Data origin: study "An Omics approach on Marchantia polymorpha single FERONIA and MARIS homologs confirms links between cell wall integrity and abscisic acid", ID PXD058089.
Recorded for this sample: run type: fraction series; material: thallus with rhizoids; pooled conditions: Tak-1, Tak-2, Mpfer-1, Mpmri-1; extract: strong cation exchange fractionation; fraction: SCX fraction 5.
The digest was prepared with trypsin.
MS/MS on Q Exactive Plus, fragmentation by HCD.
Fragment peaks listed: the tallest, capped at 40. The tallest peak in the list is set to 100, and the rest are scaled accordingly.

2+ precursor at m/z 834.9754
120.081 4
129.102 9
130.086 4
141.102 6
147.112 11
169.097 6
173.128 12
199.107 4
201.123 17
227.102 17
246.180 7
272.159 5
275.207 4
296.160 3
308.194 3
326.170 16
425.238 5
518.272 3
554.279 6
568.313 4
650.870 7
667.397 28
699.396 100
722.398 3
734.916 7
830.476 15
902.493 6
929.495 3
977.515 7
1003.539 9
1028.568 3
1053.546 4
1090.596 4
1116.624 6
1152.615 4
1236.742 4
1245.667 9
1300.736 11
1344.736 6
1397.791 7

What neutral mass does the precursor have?
First m/z − 1.00728, then × 2: 1667.936 Da.

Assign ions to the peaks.
147.112 = y1; 246.180 = y2; 830.476 = y8; 977.515 = y9; 1090.596 = y10; 1300.736 = y12; 650.870 = y12²⁺; 1397.791 = y13; 699.396 = y13²⁺; 734.916 = y14²⁺; 201.123 = b2; 272.159 = b3; 129.102 = y1-H2O; 130.086 = y1-NH3; 1236.742 = y12-CH4SO; 667.397 = y13-CH4SO²⁺; 173.128 = a2; 141.102 = int(AP-CO); 169.097 = int(AP); 308.194 = int(PPL); 568.313 = int(PPLLM[Oxidation])

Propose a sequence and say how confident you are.
TVAPPLLM[Oxidation]PGMTVVVK
Posterior probability: 0.99

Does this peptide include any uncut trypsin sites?
None present.

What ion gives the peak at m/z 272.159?
m/z 272.159 is due to b3, that is, the first 3 residues (TVA), charge 1+.

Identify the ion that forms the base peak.
The ion y13²⁺ accounts for m/z 699.396: the last 13 residues (PPLLMPGMTVVVK), charge 2+.

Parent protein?
Uncharacterized protein (AXG93_1420s1060, A0A176VXY1), residues 172 to 187; the same sequence is also encoded elsewhere (other genes: 1).